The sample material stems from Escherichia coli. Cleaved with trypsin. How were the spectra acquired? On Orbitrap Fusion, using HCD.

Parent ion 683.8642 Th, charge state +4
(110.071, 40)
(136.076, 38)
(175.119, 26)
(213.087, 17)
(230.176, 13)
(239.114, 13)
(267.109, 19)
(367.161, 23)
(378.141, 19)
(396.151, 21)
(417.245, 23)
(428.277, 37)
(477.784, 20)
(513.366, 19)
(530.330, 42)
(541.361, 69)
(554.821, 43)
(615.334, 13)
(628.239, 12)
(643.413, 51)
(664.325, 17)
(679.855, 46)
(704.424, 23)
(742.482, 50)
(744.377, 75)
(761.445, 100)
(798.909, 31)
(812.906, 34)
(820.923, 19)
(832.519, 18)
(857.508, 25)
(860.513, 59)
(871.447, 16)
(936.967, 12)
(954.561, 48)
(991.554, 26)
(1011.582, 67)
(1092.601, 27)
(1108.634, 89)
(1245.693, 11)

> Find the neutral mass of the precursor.
2731.428 Da, the result of (m/z minus 1.00728) times 4.

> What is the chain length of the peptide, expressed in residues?
22 residues long.

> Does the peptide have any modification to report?
Yes. The peptide carries the following: a TMT 6/10/11-plex tag on the N-terminus.

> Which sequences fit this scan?
1) (+229.16)-PTIYGVMTHEEHPGPDVLLLER [99%]

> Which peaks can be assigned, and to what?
{"761.45": "b5", "1108.63": "y10", "744.38": "b11^2+", "1011.58": "y9", "860.51": "b6", "643.41": "y5", "742.48": "y6", "954.56": "y8", "679.86": "b10^2+", "554.82": "y10^2+", "530.33": "y4", "110.07": "imm(H)", "136.08": "imm(Y)", "812.91": "b12^2+", "1092.60": "b8", "175.12": "y1", "991.55": "b7", "857.51": "y7", "417.25": "y3", "704.42": "b4", "367.16": "int. PGPD", "396.15": "int. HEE", "477.78": "y8^2+", "378.14": "int. HEE-18", "267.11": "int. HE", "820.92": "y14^2+", "213.09": "int. PD", "664.33": "b16^3+", "871.45": "y15^2+", "615.33": "b9^2+", "239.11": "int. TH", "936.97": "y16^2+", "1245.69": "y11"}

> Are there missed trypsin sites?
Missed sites: 0.